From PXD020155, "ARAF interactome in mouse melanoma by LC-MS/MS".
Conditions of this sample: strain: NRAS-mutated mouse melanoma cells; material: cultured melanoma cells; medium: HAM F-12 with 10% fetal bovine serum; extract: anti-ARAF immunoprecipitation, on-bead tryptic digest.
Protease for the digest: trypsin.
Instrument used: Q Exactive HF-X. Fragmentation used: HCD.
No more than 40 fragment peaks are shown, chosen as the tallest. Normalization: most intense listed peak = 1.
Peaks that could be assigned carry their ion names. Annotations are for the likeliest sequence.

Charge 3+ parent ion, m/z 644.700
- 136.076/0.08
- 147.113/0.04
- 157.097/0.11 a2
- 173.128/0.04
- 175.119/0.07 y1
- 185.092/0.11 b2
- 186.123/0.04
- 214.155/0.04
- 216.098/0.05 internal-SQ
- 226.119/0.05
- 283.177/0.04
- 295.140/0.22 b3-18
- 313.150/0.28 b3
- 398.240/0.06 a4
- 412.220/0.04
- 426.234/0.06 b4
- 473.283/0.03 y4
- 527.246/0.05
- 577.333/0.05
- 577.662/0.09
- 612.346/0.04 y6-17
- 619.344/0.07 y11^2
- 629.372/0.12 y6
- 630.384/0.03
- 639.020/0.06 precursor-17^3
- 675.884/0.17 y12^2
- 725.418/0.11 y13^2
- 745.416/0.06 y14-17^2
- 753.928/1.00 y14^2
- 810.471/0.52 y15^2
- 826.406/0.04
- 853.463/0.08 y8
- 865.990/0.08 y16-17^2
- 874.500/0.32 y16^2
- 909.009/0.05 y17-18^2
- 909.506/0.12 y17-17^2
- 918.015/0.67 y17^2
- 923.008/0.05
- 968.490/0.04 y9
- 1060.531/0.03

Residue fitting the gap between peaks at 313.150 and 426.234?
Delta = 113.084; match: leucine or isoleucine (L/I) (residue mass 113.084).

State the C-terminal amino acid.
That is arginine (R).

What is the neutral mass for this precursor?
1931.078 Da, the result of (m/z minus 1.00728) times 3.

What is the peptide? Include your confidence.
PSQIGVILRDSHGVAQVR, probability 99%

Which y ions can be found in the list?
y1, y4, y6, y8, y9, y11, y12, y13, y14, y15, y16 and y17.

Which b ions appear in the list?
b2, b3 and b4.

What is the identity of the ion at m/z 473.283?
m/z: 473.283 | Ion: y4 | Description: the last 4 residues (AQVR), charge 1+